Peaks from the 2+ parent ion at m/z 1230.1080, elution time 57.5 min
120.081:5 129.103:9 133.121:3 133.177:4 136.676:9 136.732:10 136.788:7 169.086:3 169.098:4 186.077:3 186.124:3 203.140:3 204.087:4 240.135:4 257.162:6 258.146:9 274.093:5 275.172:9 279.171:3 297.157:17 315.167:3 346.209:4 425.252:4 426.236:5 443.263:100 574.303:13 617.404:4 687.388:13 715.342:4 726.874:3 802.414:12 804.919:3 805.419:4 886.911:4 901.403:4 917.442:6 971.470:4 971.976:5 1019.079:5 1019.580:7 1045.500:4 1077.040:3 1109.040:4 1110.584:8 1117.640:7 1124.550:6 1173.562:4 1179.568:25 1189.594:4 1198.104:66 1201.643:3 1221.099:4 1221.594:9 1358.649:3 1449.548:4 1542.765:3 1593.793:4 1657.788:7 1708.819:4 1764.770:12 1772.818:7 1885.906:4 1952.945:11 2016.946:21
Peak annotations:
* 275.17 = y2 +QK
* 346.21 = y3 +A
* 443.26 = y4 +P
* 574.30 = y5 +M
* 687.39 = y6 +L
* 802.41 = y7 +D
* 917.44 = y8 +D
* 1109.04 = y19(2+)
* 1045.50 = b8
* 1173.56 = b9 +Q
* 1358.65 = b11 +GQ
* 715.34 = b12(2+) +A
* 1542.77 = b13 +I
* 1657.79 = b14 +D
* 1772.82 = b15 +D
* 886.91 = b15(2+)
* 1885.91 = b16 +L
* 2016.95 = b17 +M
* 129.10 = y1-H2O
* 257.16 = y2-H2O
* 258.15 = y2-NH3
* 425.25 = y4-H2O
* 426.24 = y4-NH3
* 1077.04 = y19-CH4SO(2+)
* 1593.79 = b14-CH4SO
* 1708.82 = b15-CH4SO
* 1952.95 = b17-CH4SO
* 1198.10 = p-CH4SO(2+)
* 1221.10 = p-H2O(2+)
* 1221.59 = p-NH3(2+)
* 169.10 = int PA
* 297.16 = int PAQ
Peptide call: IEM(+15.99)EQRLEQGQAIDDLMPAQK, very high
Modified residues: oxidation on M3
Formula: C102H171N29O37S2
Precursor mass error: +7.4 ppm
Cleavages seen: 12 of 20
Protein: Creatine kinase B-type (Ckb, Q04447)
Protein positions: 361-381
Organism: Mus musculus
Measured neutral mass: 2458.201 Da

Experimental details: Origin (species): Mus musculus. Heat-stabilized tissue extracted with 0.5% acetic acid or 6 M urea, 10 kDa MWCO filtration, C8 StageTips, no reduction/alkylation; nano-LC C18 160 min gradient on Q Exactive/QE HF, top6 HCD DDA. Sample details: material: brain; strain: C57BL/KS; genotype: Lepr db/+; health: lean control; time: age 15 weeks. Data were acquired on peptides that had not been treated with a protease. The data were collected using HCD fragmentation.